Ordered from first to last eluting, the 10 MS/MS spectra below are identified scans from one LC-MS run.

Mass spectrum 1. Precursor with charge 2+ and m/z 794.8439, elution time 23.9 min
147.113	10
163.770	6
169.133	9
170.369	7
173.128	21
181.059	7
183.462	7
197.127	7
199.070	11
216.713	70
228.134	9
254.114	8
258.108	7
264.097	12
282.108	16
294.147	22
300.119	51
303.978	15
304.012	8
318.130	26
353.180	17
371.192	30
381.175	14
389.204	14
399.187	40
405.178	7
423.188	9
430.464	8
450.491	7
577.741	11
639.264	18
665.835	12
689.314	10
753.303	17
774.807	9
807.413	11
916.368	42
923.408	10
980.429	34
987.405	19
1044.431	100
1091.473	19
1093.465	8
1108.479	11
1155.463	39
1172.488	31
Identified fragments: y1+ = 147.11, b2-H2O+ = 199.07, int. VQ = 228.13, y2+ = 294.15, b3-H2O+ = 300.12, b3+ = 318.13, b4-H2O+ = 399.19, y3-H2O+ = 405.18, y3+ = 423.19, y10-H2O++ = 577.74, y5+ = 639.26, y6+ = 753.30, y7+ = 916.37, y8-CH4SO+ = 923.41, y9-CH4SO+ = 980.43, y8+ = 987.41, y9+ = 1044.43, y10-NH3+ = 1155.46, y10+ = 1172.49
Candidate sequences:
1. ESTVQGAYNSEEM[Oxidation]K [0.99]
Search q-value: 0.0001
Neutral mass: 1587.673 Da

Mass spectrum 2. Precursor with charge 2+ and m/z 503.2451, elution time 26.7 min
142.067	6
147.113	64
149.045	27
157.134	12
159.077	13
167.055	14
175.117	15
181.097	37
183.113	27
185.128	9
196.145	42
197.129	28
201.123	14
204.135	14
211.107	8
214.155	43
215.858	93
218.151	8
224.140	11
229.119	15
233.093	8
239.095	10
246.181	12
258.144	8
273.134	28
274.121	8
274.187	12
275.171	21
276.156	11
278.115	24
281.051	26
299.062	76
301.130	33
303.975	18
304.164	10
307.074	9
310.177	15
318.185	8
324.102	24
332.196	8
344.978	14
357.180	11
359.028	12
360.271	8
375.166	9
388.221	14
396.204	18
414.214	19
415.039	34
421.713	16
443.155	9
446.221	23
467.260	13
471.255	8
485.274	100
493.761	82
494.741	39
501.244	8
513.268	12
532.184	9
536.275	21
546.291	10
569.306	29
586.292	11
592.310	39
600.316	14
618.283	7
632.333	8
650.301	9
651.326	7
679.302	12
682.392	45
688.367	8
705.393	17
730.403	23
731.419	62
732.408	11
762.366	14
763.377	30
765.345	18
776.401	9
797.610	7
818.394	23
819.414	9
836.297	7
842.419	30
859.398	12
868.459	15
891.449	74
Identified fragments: y1+ = 147.11, y2-H2O+ = 258.14, y2+ = 276.16, b2+ = 324.10, y7++ = 421.71, y5+ = 569.31, y6+ = 682.39, y7+ = 842.42
Candidate sequences:
1. YC[Carbamidomethyl]LGHVEK [0.90]
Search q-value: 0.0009
Neutral mass: 1004.476 Da

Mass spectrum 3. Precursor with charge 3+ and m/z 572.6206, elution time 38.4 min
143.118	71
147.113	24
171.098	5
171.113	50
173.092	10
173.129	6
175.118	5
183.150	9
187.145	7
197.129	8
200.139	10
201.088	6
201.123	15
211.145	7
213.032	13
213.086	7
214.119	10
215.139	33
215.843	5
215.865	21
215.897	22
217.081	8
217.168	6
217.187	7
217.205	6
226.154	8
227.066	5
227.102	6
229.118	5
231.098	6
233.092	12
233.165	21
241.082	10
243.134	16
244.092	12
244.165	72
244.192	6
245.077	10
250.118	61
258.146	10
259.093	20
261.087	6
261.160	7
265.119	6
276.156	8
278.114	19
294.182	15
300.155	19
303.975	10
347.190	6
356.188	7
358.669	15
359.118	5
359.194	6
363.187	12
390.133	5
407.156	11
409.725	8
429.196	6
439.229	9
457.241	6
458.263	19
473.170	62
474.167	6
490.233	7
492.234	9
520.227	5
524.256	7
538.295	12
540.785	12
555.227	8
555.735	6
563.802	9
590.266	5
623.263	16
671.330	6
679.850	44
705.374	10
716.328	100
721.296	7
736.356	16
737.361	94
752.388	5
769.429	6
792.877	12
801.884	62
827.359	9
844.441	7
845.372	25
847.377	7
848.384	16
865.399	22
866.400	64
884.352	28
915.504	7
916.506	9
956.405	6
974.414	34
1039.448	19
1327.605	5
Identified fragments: y1+ = 147.11, a2+ = 215.14, b2+ = 243.13, y2-H2O+ = 258.15, y2+ = 276.16, y3+ = 347.19, y11-NH3++ = 671.33, y11++ = 679.85, y12++ = 737.36, y13-H2O++ = 792.88, y13++ = 801.88, y7+ = 847.38
Candidate sequences:
1. IEDIRLEQENEAEK [0.99]
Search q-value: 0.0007
Neutral mass: 1714.840 Da
Probable second peptide in the scan: GLEEPEMDPK, 2+, precursor 572.76. Ions: b2+ = 171.11, y2+ = 244.17, b3+ = 300.16, y3+ = 359.19, b4+ = 429.20, y4+ = 490.23, y6+ = 716.33, y7+ = 845.37, y8+ = 974.41

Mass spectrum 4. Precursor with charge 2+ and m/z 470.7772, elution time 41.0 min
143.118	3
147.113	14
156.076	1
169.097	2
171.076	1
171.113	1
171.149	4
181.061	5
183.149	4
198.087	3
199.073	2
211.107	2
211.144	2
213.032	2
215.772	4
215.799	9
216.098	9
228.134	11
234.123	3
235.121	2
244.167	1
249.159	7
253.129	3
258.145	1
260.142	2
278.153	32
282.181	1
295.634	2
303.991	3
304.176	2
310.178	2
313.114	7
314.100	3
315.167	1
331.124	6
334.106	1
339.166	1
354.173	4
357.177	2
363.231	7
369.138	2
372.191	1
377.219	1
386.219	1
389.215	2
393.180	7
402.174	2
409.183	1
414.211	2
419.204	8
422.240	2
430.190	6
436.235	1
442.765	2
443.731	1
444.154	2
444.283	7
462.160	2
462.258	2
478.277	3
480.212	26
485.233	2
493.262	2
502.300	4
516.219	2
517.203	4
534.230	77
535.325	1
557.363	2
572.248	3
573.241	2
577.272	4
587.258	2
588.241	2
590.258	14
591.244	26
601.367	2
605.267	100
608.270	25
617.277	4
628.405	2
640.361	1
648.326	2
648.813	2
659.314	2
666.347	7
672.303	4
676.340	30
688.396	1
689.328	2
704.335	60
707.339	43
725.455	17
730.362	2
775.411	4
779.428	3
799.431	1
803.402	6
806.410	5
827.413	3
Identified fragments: y1+ = 147.11, b2-H2O+ = 198.09, b2-NH3+ = 199.07, b2+ = 216.10, y7++ = 363.23, y4+ = 444.28, prec-NH3++ = 462.26, y5+ = 557.36, y6+ = 628.41, y7+ = 725.46
Candidate sequences:
1. SQPALPISK [0.90]
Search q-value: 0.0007
Neutral mass: 939.540 Da
Probable second peptide in the scan: RFDDAVVQSDMK, 3+, precursor 470.89. Ions: y2+ = 278.15, b2+ = 304.18, y3+ = 393.18, b3+ = 419.20, y4+ = 480.21, b4+ = 534.23, b5+ = 605.27, y5+ = 608.27, b6+ = 704.34, y6+ = 707.34, b7+ = 803.40, y7+ = 806.41

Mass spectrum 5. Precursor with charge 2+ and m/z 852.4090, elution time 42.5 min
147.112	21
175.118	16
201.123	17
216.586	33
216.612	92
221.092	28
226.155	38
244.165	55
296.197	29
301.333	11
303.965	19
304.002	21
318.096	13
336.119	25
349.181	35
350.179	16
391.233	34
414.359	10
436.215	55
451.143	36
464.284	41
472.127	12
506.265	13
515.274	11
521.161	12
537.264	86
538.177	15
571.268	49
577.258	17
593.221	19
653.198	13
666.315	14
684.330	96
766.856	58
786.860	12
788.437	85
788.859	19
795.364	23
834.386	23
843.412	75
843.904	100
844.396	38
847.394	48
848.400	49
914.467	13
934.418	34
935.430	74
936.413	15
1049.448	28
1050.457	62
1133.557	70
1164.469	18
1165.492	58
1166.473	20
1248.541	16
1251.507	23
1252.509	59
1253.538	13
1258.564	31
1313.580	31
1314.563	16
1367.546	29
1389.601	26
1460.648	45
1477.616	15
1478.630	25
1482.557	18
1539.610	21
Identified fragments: y1+ = 147.11, b2+ = 226.16, y2+ = 244.17, y3+ = 391.23, y4+ = 506.27, b5+ = 571.27, prec-H2O++ = 843.41, prec-NH3++ = 843.90, y10+ = 1133.56, b12+ = 1313.58, b13+ = 1460.65
Candidate sequences:
1. KPTEDPTNDTVDFPK [0.99]
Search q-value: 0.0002
Neutral mass: 1702.803 Da
Probable second peptide in the scan: YGDDSDDSYFTSSSR, 2+, precursor 851.33. Ions: y1+ = 175.12, b2+ = 221.09, b3+ = 336.12, y3+ = 349.18, y4+ = 436.22, b4+ = 451.14, y5+ = 537.26, b5+ = 538.18, b6+ = 653.20, y6+ = 684.33, y7+ = 847.39, y8+ = 934.42, y9+ = 1049.45, y10+ = 1164.47, y11+ = 1251.51

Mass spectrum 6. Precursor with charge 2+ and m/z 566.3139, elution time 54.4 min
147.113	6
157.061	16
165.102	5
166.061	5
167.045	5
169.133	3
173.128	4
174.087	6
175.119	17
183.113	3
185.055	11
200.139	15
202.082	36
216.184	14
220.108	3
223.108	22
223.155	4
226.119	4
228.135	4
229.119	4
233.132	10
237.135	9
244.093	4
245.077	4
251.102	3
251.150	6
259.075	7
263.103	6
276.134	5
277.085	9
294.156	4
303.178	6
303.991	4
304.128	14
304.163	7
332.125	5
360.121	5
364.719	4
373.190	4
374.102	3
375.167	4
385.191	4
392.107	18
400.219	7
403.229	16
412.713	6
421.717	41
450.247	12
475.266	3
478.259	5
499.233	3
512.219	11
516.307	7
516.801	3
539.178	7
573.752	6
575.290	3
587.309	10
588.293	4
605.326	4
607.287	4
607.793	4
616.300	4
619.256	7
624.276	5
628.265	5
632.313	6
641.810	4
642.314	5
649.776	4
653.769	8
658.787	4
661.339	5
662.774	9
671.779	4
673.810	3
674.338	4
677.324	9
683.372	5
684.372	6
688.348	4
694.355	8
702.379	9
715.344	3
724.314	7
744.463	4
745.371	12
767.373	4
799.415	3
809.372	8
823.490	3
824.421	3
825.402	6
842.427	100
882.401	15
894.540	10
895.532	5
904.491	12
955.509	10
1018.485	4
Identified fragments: y1+ = 147.11, a2+ = 200.14, b2+ = 228.14, y7+ = 744.46, y8+ = 904.49
Candidate sequences:
1. NIC[Carbamidomethyl]ALATIQK [0.90]
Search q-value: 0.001
Neutral mass: 1130.613 Da

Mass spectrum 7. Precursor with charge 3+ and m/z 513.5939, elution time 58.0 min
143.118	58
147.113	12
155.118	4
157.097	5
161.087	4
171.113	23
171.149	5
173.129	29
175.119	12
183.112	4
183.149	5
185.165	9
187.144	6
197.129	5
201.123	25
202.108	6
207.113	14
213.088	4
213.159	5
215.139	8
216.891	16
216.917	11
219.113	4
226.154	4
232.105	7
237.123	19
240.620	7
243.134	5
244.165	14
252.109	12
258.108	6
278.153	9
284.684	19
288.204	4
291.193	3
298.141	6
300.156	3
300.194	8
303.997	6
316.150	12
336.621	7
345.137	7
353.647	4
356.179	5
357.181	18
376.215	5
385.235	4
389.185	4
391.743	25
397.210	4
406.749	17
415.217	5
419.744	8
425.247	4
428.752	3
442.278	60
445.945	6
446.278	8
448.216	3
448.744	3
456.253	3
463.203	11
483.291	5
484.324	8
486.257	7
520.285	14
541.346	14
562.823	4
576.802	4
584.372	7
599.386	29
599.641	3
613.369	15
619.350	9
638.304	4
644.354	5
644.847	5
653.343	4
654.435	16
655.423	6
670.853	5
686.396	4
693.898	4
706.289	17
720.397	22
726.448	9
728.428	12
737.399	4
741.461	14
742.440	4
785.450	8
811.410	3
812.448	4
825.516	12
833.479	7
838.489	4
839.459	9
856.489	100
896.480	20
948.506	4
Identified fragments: y1+ = 147.11, b5++ = 232.11, b3+ = 252.11, y2+ = 278.15, b7-NH3++ = 345.14, b7++ = 353.65, y3-H2O+ = 389.19, b5+ = 463.20, y4+ = 520.29, y5+ = 619.35, b7+ = 706.29, y6+ = 720.40, y7+ = 833.48, y8+ = 948.51
Candidate sequences:
1. HGGPNQDLTVLEMK [0.90]
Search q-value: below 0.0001
Neutral mass: 1537.760 Da
Probable second peptide in the scan: AVDSLVPIGR, 2+, precursor 513.80. Ions: b2+ = 171.11, y1+ = 175.12, y4+ = 442.28, b5+ = 486.26, y5+ = 541.35, y7+ = 741.46, y8+ = 856.49

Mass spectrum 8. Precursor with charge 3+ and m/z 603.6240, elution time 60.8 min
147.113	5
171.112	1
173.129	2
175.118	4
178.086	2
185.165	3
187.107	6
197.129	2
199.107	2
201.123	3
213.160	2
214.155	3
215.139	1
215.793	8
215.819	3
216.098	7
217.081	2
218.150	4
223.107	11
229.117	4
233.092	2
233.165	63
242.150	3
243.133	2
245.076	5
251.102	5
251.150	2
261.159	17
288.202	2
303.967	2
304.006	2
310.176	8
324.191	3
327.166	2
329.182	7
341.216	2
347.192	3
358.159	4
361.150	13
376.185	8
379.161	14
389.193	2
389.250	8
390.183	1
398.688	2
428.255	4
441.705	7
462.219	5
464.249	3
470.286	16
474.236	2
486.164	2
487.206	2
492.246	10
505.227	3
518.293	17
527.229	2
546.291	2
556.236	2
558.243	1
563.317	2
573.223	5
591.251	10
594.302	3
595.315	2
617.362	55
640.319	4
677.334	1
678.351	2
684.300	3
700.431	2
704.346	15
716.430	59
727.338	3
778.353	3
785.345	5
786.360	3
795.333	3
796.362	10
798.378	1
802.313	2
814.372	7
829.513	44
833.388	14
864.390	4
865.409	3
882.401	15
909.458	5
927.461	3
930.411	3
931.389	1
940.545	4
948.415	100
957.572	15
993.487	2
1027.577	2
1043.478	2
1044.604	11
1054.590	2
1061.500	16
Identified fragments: y1+ = 147.11, b2-CH4SO+ = 197.13, y2+ = 310.18, b7-H2O++ = 398.69, y7++ = 441.71, b4+ = 527.23, y4+ = 556.24, b5+ = 640.32, y5+ = 684.30, b6+ = 727.34, y6+ = 785.35, b7-H2O+ = 796.36, b7+ = 814.37, y7-H2O+ = 864.39, y7+ = 882.40, b8-H2O+ = 909.46, b8+ = 927.46
Candidate sequences:
1. M[Oxidation]LEHLSSLPTQMDYK [0.90]
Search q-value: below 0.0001
Neutral mass: 1807.850 Da
Probable second peptide in the scan: YSQLVVETIR, 2+, precursor 604.34. Ions: y1+ = 175.12, b2+ = 251.10, y2+ = 288.20, b3+ = 379.16, y3+ = 389.25, b4+ = 492.25, y4+ = 518.29, y5+ = 617.36, y6+ = 716.43, y7+ = 829.51, y8+ = 957.57, y9+ = 1044.60

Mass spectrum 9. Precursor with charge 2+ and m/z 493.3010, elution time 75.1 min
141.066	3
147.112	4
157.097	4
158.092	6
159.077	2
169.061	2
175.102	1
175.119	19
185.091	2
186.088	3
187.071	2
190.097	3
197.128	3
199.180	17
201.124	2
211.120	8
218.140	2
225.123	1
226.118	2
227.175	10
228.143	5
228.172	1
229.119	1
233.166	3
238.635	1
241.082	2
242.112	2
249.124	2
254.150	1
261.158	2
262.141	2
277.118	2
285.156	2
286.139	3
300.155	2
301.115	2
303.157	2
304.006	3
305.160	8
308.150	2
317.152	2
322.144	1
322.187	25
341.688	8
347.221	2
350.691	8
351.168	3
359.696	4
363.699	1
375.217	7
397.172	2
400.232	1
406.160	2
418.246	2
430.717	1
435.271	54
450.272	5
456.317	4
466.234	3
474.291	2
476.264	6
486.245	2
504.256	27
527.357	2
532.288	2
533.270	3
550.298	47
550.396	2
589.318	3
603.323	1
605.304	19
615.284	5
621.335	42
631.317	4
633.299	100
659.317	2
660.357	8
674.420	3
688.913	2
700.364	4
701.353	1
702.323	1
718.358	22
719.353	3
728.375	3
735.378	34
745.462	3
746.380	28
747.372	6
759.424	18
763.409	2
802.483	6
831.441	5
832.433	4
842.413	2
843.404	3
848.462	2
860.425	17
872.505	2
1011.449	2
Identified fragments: y1+ = 147.11, a2+ = 199.18, b2+ = 227.18, y2+ = 262.14, y4+ = 474.29, y5+ = 589.32, y6+ = 660.36, y7+ = 759.42, y8+ = 872.51
Candidate sequences:
1. LLVADVLDK [0.90]
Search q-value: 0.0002
Neutral mass: 984.587 Da
Probable second peptide in the scan: ARFEELNADLFR, 3+, precursor 494.26. Ions: y1+ = 175.12, b2+ = 228.14, y2+ = 322.19, y3+ = 435.27, b4+ = 504.26, y4+ = 550.30, y5+ = 621.34, b5+ = 633.30, y6+ = 735.38, b6+ = 746.38, y7+ = 848.46, b7+ = 860.43

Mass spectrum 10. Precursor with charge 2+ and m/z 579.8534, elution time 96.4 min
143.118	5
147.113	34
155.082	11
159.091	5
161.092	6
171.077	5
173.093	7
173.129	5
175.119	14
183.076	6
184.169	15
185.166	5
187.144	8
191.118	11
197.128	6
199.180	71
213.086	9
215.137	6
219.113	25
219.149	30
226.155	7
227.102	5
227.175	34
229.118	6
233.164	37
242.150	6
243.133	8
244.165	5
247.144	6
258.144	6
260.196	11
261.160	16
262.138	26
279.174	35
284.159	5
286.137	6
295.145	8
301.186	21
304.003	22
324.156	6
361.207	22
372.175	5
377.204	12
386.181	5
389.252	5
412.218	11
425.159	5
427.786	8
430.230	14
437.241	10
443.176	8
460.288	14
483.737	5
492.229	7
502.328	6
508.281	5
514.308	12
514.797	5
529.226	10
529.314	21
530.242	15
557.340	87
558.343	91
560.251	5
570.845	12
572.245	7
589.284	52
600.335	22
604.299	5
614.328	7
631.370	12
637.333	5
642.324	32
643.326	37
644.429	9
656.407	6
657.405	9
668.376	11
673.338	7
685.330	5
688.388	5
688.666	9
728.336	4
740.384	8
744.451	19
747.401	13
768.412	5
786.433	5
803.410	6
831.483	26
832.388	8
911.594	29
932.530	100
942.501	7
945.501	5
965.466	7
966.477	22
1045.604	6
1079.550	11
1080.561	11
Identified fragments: y1+ = 147.11, a2+ = 199.18, b2+ = 227.18, y2+ = 260.20, int. LEE = 372.18, y4+ = 502.33, y9-H2O++ = 514.31, y9-NH3++ = 514.80, prec-H2O++ = 570.85, y5+ = 631.37, y6+ = 744.45, b7-H2O+ = 768.41, b7+ = 786.43, y7+ = 831.48, y8+ = 932.53, y9+ = 1045.60
Candidate sequences:
1. LLTSLEELIK [0.99]
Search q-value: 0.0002
Neutral mass: 1157.692 Da
Probable second peptide in the scan: DYLHLPPEIVPATLR, 3+, precursor 578.66. Ions: y1+ = 175.12, y3+ = 389.25, y4+ = 460.29, y5+ = 557.34, b5+ = 642.32, y6+ = 656.41

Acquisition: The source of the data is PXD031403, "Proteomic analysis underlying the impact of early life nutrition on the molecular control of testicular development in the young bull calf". Origin (species): Bos taurus. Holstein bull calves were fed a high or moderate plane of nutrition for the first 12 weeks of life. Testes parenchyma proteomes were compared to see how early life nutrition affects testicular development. Experimental condition: material: testes parenchyma. Proteolytic enzyme: trypsin. Instrument used: Q Exactive. Fragmentation used: HCD.